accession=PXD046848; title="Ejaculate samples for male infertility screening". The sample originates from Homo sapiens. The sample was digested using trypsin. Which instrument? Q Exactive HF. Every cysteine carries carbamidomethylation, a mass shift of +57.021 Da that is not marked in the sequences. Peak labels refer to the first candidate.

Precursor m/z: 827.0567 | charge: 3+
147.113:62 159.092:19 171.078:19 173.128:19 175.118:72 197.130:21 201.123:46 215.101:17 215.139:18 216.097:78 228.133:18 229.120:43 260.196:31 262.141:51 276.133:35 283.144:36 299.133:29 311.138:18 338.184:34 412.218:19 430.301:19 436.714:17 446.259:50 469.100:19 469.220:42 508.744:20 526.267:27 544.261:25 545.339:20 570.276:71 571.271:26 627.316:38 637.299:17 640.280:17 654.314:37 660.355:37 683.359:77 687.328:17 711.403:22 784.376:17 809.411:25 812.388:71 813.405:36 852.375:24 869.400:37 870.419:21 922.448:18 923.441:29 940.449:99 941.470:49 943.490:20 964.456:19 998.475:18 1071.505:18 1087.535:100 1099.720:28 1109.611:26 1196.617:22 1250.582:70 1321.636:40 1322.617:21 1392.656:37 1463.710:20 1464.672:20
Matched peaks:
| m/z | ion |
|---|---|
| 175.118 | y1 +R |
| 338.184 | y2 +Y |
| 469.220 | y3 +M |
| 570.276 | y4 +T |
| 683.359 | y5 +L |
| 812.388 | y6 +E |
| 940.449 | y7 +Q |
| 544.261 | y8(2+) +F |
| 1250.582 | y9 +Y |
| 1321.636 | y10 +A |
| 1463.710 | y12 +AA |
| 216.097 | b2 +TN |
| 627.316 | b6 |
| 869.400 | b8 +NQ |
| 1087.535 | b10 +FA |
| 1392.656 | b13 +AAY |
| 922.448 | y7-H2O |
| 923.441 | y7-NH3 |
| 852.375 | b8-NH3 |
| 998.475 | b9-H2O |
| 197.130 | LT-H2O internal |
| 215.139 | LT internal |
| 228.133 | NI internal |
| 276.133 | QF internal |
| 283.144 | YF-CO internal |
| 299.133 | NPS internal |
| 311.138 | YF internal |
| 412.218 | PSNI internal |
ID: TNPSNINQFAAAYFQELTMYR
Match confidence: probable, 90%
Modifications: none | Formula: C111H163N29O34S | Error: -6.3 ppm | Backbone bonds with an ion: 15 of 20 | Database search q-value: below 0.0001 | Species: Homo sapiens | Residues the ladder does not order: T1-N2, P3-I6, N7-Q8